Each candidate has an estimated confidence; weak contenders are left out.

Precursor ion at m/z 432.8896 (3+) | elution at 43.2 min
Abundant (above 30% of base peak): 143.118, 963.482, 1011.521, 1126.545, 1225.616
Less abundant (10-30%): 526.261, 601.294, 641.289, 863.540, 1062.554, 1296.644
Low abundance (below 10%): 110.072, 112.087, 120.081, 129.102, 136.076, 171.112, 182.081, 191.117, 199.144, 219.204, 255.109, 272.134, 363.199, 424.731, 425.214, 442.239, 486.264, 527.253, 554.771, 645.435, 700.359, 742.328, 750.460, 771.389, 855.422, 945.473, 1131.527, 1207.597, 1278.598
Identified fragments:
m/z 182.081: y_1
m/z 425.214: y_3
m/z 526.261: y_4
m/z 641.289: y_5
m/z 742.328: y_6
m/z 855.422: y_7
m/z 1011.521: y_8
m/z 1126.545: y_9
m/z 1225.616: y_10
m/z 171.112: b_2
m/z 442.239: b_4
m/z 771.389: b_7
m/z 554.771: y_9-H2O^2
m/z 1207.597: y_10-H2O
m/z 143.118: a_2
m/z 1296.644: parent
m/z 272.134: int. DR
m/z 486.264: int. DRLT
m/z 112.087: immonium R-NH3
m/z 136.076: immonium Y
ID: AVDRLTDTSRY 99%
Molecular formula: C54H89N17O20; Matched intensity: 70%; Cleavages seen: 9 of 10; From protein: Tubulin polymerization-promoting protein family member 3 (TPPP3, Q9BW30); Position in protein: 121-131; Taxon: Homo sapiens; Observed mass: 1295.647 Da

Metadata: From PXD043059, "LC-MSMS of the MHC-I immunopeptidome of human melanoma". The sample material stems from Homo sapiens. The sample: extract: MHC class I immunoprecipitated peptides. The peptides were not produced by a protease digestion step. The mass spectrometer was orbitrap.